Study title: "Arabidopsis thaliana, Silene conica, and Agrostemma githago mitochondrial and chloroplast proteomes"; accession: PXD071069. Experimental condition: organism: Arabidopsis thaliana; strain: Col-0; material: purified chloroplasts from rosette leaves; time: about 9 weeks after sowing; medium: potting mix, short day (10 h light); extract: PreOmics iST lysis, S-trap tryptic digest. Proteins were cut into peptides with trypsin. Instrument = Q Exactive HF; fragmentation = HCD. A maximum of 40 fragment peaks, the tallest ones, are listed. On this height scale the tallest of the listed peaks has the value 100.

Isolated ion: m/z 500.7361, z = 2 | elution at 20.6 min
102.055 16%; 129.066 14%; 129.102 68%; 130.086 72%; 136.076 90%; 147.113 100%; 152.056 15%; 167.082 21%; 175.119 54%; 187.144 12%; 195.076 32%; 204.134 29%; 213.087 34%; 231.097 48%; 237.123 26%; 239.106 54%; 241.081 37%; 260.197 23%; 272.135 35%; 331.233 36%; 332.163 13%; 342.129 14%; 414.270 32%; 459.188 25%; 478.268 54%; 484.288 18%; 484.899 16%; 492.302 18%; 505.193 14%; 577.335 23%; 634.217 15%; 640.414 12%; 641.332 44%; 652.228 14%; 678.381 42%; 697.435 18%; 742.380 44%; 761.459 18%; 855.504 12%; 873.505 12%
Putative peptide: EETYM(ox)AIK
Confidence: 99%
Chemical formula: C43H69N9O16S
Precursor error: -0.7 ppm
Intensity explained: 62%
Bond coverage: 6 of 7
Stretches of unproven order: none
Interpreted peaks: a1+ (102.06); y1-H2O+ (129.10); y1-NH3+ (130.09); Imm-Y (136.08); y1+ (147.11); a2+ (231.10); b2-H2O+ (241.08); y2+ (260.20); y3+ (331.23); M(ox)AI internal (332.16); b3-H2O+ (342.13); y4-CH4SO+ (414.27); y4+ (478.27); b4-H2O+ (505.19); y5-CH4SO+ (577.34); y5+ (641.33); b5-H2O+ (652.23); y6-CH4SO+ (678.38); y6+ (742.38)